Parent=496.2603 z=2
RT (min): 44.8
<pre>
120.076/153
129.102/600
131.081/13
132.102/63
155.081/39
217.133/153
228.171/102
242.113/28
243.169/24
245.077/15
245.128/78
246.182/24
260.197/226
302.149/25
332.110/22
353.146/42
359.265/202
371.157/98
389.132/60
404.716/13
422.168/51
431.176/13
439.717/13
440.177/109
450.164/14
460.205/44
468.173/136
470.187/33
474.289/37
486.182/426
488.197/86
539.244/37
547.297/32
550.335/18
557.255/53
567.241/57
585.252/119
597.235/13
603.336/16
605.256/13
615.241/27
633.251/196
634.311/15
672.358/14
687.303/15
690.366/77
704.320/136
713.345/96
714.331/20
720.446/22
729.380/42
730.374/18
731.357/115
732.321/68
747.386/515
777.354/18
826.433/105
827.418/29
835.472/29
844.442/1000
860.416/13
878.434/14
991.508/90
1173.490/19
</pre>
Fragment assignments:
132.102  y1
155.081  PG internal
217.133  a2
228.171  VK internal
242.113  PGS internal
243.169  y2-17
245.077  ED internal
245.128  b2
260.197  y2
302.149  b3
332.110  SED internal
359.265  y3
371.157  PGSE internal
389.132  GSED internal
431.176  SEDV internal
474.289  y4
486.182  PGSED internal
585.252  PGSEDV internal
603.336  y5
605.256  a6
615.241  b6-18
633.251  b6
672.358  y6-18
690.366  y6
704.320  a7
729.380  y7-18
732.321  b7
747.386  y7
826.433  y8-18
827.418  y8-17
844.442  y8
860.416  b8
991.508  precursor
Ranked matches:
- FPGSEDVKL, probability 99%
Mods: none
Chemical formula: C45H70N10O15
Intensity explained: 68%
Bonds covered: 8 of 8
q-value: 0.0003
Protein match: Ornithine decarboxylase (ODC1, P11926)
Observed mass: 990.506 Da
Stretches of unproven order: none

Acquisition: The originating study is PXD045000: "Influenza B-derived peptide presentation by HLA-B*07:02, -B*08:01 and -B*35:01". The sample material stems from Homo sapiens. Conditions of this sample: strain: C1R.B*35:01; material: B-lymphoblastoid cells; genotype: transfected with HLA-B*35:01; treatment: uninfected; extract: HLA class I peptides immunopurified with W6/32 antibody; fraction: pool 8. No protease step here; the peptides were measured undigested. The mass spectrometer used for acquisition was Q Exactive.